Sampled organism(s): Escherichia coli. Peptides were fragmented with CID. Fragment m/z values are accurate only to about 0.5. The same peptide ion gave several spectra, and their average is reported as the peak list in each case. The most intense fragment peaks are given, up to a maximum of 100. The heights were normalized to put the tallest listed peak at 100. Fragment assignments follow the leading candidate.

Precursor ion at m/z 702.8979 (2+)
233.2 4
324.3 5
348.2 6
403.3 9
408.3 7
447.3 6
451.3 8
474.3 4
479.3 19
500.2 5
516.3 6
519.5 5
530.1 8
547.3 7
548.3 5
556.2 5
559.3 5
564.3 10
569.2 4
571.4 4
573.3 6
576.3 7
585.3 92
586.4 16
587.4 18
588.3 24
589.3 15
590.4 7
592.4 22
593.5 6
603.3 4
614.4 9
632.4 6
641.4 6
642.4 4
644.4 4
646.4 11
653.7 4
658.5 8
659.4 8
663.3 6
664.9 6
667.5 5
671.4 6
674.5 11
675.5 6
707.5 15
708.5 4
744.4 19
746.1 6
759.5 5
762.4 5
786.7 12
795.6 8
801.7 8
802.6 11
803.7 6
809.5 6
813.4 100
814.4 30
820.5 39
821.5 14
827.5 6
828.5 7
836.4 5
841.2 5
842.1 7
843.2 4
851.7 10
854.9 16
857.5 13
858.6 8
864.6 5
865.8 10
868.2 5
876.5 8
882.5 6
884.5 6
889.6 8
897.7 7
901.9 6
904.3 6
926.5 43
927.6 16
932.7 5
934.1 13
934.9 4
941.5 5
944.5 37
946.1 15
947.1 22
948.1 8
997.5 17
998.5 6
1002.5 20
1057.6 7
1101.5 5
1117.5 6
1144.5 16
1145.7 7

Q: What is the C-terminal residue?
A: It is arginine (R).

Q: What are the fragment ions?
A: 585.3 y5, 813.4 y7, 926.5 y8, 997.5 y9, 1144.5 y10, 646.4 y11^2+, 408.3 b3, 479.3 b4, 592.4 b5, 707.5 b6, 820.5 b7, 1117.5 b10, 233.2 a2, 451.3 a4, 564.3 a5, 586.4 y5 isotope, 593.5 b5 isotope, 708.5 b6 isotope, 814.4 y7 isotope, 821.5 b7 isotope, 927.6 y8 isotope, 998.5 y9 isotope, 1145.7 y10 isotope

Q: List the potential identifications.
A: LFFAIDLPAEIR, probability 0.99